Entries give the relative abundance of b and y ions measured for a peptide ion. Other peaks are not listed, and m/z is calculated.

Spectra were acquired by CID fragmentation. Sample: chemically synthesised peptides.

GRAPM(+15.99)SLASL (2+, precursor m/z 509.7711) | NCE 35
214.130 27 b2
219.134 213 y2
265.131 9 b5^2
285.167 48 b3
290.171 94 y3
308.647 3 b6^2
365.189 41 b7^2
382.220 20 b4
400.708 175 b8^2
403.255 35 y4
444.224 999 b9^2
481.260 493 y9^2
490.287 51 y5
529.255 86 b5
616.287 48 b6
637.323 5 y6
729.371 254 b7
734.375 63 y7
800.408 364 b8
805.412 34 y8
887.440 102 b9

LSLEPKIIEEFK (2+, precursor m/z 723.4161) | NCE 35
201.123 1 b2
294.181 158 y2
314.207 15 b3
391.245 4 b7^2
423.224 31 y3
443.250 70 b4
453.768 5 y7^2
502.295 150 y8^2
512.308 15 b9^2
540.303 4 b5
552.266 47 y4
566.816 12 y9^2
623.358 138 y10^2
650.363 12 b11^2
665.350 86 y5
666.874 178 y11^2
668.398 12 b6
778.435 77 y6
781.482 45 b7
894.566 47 b8
906.529 33 y7
1003.582 999 y8
1023.608 88 b9
1132.625 98 y9
1152.651 278 b10
1245.709 40 y10
1299.719 72 b11
1332.741 9 y11

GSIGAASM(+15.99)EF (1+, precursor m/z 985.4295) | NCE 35
295.129 17 y2
315.166 5 b4
386.203 13 b5
442.164 175 y3
457.241 84 b6
529.196 505 y4
544.273 84 b7
600.233 343 y5
671.271 195 y6
691.308 264 b8
728.292 999 y7
820.351 870 b9
841.376 642 y8
928.408 14 y9

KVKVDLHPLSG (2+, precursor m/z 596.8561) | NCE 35
228.171 43 b2
276.155 14 y3
312.179 4 y6^2
342.226 7 b6^2
356.266 41 b3
373.208 497 y4
410.756 57 b7^2
419.227 5 y8^2
455.334 39 b4
459.282 99 b8^2
483.274 69 y9^2
510.267 71 y5
515.824 598 b9^2
532.809 94 y10^2
559.340 301 b10^2
570.361 364 b5
623.351 239 y6
683.445 159 b6
738.378 125 y7
820.504 999 b7
837.446 155 y8
917.557 10 b8
965.541 229 y9
1030.641 7 b9
1064.610 135 y10

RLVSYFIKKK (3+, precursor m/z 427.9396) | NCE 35
138.108 1 y2^2
147.113 76 y1
185.134 27 b3^2
202.155 5 y3^2
228.650 16 b4^2
258.697 102 y4^2
270.192 33 b2
275.208 90 y2
310.182 16 b5^2
332.231 165 y5^2
369.261 153 b3
383.716 45 b6^2
403.303 394 y3
413.763 37 y6^2
440.258 20 b7^2
456.293 523 b4
457.279 131 y7^2
504.305 18 b8^2
506.813 12 y8^2
516.387 348 y4
563.355 24 y9^2
568.353 618 b9^2
619.356 999 b5
663.455 174 y5
766.425 385 b6
826.519 10 y6
879.509 227 b7
913.551 6 y7
1007.604 119 b8
1012.619 3 y8
1125.703 1 y9
1135.699 1 b9

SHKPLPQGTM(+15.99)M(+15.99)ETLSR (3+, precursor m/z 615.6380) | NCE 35
175.119 9 y1
177.100 1 b3^2
188.121 1 y3^2
225.098 385 b2
262.151 70 y2
282.169 7 b5^2
303.166 4 y5^2
330.695 19 b6^2
353.193 199 b3
375.235 63 y3
376.684 28 y6^2
394.724 151 b7^2
423.235 21 b8^2
450.202 169 y7^2
450.246 169 b4
473.759 81 b9^2
476.283 169 y4
500.726 141 y8^2
529.236 119 y9^2
547.277 93 b10^2
563.330 366 b5
593.266 89 y10^2
605.325 141 y5
620.794 8 b11^2
641.792 999 y11^2
660.383 14 b6
685.316 110 b12^2
698.334 21 y12^2
735.839 25 b13^2
746.860 665 y13^2
752.361 215 y6
788.441 167 b7
792.381 101 b14^2
810.908 782 y14^2
835.897 57 b15^2
845.463 65 b8
879.437 4 y15^2
899.396 128 y7
946.510 53 b9
1000.444 35 y8
1057.465 145 y9
1093.546 13 b10
1185.524 8 y10
1240.581 2 b11
1282.577 14 y11
1395.661 1 y12